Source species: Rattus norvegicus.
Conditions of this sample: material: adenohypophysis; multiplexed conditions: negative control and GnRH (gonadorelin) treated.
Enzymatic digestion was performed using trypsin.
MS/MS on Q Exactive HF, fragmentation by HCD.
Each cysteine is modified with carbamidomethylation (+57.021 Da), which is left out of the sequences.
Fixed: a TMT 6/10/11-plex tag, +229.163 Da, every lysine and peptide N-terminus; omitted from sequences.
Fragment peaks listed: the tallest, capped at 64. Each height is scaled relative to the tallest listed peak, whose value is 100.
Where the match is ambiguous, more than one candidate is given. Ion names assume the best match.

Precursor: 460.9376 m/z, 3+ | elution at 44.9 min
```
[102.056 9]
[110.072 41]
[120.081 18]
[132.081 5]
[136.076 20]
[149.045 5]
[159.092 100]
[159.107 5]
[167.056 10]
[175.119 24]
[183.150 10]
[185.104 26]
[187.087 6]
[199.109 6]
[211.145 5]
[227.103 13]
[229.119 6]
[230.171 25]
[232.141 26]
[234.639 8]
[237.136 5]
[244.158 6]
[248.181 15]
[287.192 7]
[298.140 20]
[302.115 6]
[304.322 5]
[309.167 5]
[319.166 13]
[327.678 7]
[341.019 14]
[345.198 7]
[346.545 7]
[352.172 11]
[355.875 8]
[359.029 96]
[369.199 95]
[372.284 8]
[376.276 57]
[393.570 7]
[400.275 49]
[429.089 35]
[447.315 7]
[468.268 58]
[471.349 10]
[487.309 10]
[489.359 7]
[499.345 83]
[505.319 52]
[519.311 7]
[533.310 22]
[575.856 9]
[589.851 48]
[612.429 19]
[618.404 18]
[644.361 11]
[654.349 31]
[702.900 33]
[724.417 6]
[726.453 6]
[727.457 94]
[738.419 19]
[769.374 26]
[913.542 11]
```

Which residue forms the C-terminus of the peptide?
Arginine [R].

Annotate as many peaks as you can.
110.072 → imm(H)
159.092 → imm(W)
175.119 → y(1)
185.104 → y(3)^2+
229.119 → int(LD)
230.171 → whole tag
232.141 → y(2)
234.639 → y(4)^2+
237.136 → int(VH)
287.192 → b(1)
302.115 → int(DW)
319.166 → y(5)-NH3^2+
327.678 → y(5)^2+
352.172 → y(3)-NH3
369.199 → y(3)
372.284 → a(2)
400.275 → b(2)
468.268 → y(4)
471.349 → a(3)
499.345 → b(3)
612.429 → b(4)
654.349 → y(5)
727.457 → b(5)
769.374 → y(6)
913.542 → b(6)

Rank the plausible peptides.
1. GLVLDWVHGR [0.99]

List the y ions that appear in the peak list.
y1, y2, y3, y4, y5 and y6.

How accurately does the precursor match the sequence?
By calculation the m/z is 460.9365, which means an error of +2.4 ppm.